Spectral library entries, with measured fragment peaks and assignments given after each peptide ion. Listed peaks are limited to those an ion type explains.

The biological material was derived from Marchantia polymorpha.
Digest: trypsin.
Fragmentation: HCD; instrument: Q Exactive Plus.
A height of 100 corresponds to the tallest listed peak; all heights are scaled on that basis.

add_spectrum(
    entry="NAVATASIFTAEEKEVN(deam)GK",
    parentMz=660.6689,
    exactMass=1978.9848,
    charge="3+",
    ions=[(120.081,11.9,"Imm-F"),(129.102,16.1,"y1-H2O"),(130.086,5.7,"y1-NH3"),(143.117,14.1,"int(AV-CO)"),(145.097,6.7,"int(AT-CO)"),(147.112,11.0,"y1"),(155.081,6.4,"int(AT-H2O)"),(158.092,95.7,"a2"),(171.112,15.1,"int(AV)"),(173.092,10.5,"int(AT)"),(173.128,7.0,"int(SI-CO)"),(186.087,100.0,"b2"),(201.122,5.8,"int(SI)"),(204.134,34.6,"y2"),(242.113,8.2,"int(TAS-H2O)"),(254.149,10.6,"int(VAT-H2O)"),(257.160,7.5,"a3"),(260.124,9.4,"int(TAS)"),(267.144,9.3,"b3-H2O"),(268.129,20.1,"b3-NH3"),(272.160,8.0,"int(VAT)"),(285.155,72.3,"b3"),(319.160,45.8,"y3"),(331.160,11.6,"int(ATAS)"),(356.193,8.1,"b4"),(418.230,10.6,"y4"),(547.270,7.7,"y5"),(626.803,17.9,"y11²⁺"),(674.342,6.5,"y12-H2O²⁺"),(675.368,8.5,"y6"),(726.862,21.1,"y13²⁺"),(762.381,20.2,"y14²⁺"),(787.378,6.6,"y7-NH3"),(804.404,8.8,"y7"),(812.905,28.1,"y15²⁺"),(839.421,14.7,"y16-H2O²⁺"),(848.423,52.3,"y16²⁺"),(897.958,20.4,"y17²⁺"),(933.452,15.6,"y8"),(1004.488,21.1,"y9"),(1105.533,33.0,"y10"),(1234.591,9.2,"y11-H2O"),(1252.603,49.9,"y11")]
)
Estimated confidence: 0.99

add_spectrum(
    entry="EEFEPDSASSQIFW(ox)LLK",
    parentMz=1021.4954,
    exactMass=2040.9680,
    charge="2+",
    ions=[(102.055,10.3,"a1"),(120.080,67.3,"Imm-F"),(129.102,9.9,"y1-H2O"),(147.112,14.8,"y1"),(185.091,4.7,"int(PD-CO)"),(213.086,10.8,"int(PD)"),(231.096,8.0,"a2"),(241.080,8.2,"b2-H2O"),(249.123,9.6,"int(EF-CO)"),(259.091,47.4,"b2"),(260.195,10.2,"y2"),(277.116,35.7,"int(EF)"),(300.117,6.0,"int(PDS)"),(371.153,5.3,"int(PDSA)"),(373.280,11.5,"y3"),(388.147,23.5,"b3-H2O"),(406.158,22.4,"b3"),(458.183,4.6,"int(PDSAS)"),(507.207,4.0,"a4"),(535.199,8.9,"b4"),(575.350,11.4,"y4"),(722.419,23.0,"y5"),(745.380,7.3,"y13-H2O²⁺"),(754.389,34.9,"y13²⁺"),(835.500,10.0,"y6"),(963.553,7.9,"y7"),(1050.583,13.5,"y8"),(1137.626,24.1,"y9"),(1208.647,13.6,"y10"),(1410.702,5.1,"y12"),(1507.770,100.0,"y13")]
)
Estimated confidence: 0.90

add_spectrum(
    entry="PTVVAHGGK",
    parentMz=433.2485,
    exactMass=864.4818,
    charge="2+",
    ions=[(110.071,22.7,"Imm-H"),(129.102,100.0,"y1-H2O"),(130.086,36.0,"y1-NH3"),(147.113,80.8,"y1"),(171.113,70.1,"a2"),(181.097,29.5,"b2-H2O"),(199.108,66.5,"b2"),(204.134,16.8,"y2"),(261.155,17.2,"y3"),(280.165,19.5,"b3-H2O"),(303.175,13.2,"b6²⁺"),(384.716,12.8,"y8²⁺"),(398.213,36.1,"y4"),(469.250,33.2,"y5"),(568.319,56.3,"y6"),(667.386,68.6,"y7"),(768.436,84.9,"y8")]
)
Estimated confidence: 0.99